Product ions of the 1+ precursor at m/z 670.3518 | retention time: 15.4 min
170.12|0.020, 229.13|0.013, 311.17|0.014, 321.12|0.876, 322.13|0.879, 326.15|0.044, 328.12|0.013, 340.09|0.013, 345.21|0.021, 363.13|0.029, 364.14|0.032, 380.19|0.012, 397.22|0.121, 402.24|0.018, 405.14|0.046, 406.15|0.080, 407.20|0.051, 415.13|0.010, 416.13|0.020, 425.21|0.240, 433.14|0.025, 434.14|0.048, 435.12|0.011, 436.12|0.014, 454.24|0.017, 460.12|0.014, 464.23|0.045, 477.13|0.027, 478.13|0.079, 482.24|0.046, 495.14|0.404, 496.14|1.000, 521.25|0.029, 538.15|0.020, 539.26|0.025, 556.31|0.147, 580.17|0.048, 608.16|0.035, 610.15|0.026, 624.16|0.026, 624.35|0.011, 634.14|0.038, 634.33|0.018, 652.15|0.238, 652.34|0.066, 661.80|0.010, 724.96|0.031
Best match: GGPGGVGGL (90%)
Formula: C28H47N9O10; Error: -0.1 ppm; Bond coverage: 6 of 8; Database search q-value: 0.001; Protein's organism: Homo sapiens; Observed mass: 669.345 Da; Order not fixed by the main ion series: P3-G4
Interpreted peaks:
* 345.21 = y4
* 402.24 = y5
* 556.31 = y7
* 326.15 = b5
* 425.21 = b6
* 482.24 = b7
* 539.26 = b8
* 407.20 = b6-18
* 464.23 = b7-18
* 521.25 = b8-18
* 397.22 = a6
* 454.24 = a7
* 652.34 = p-18

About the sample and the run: The sample was prepared from Homo sapiens. Conditions of this sample: strain: A375; material: melanoma cells; genotype: wild type; extract: MHC class I immunopeptides (mild acid elution); method: Orbitrap Astral, data dependent acquisition. Protease digestion: not performed. The fragments were produced by HCD.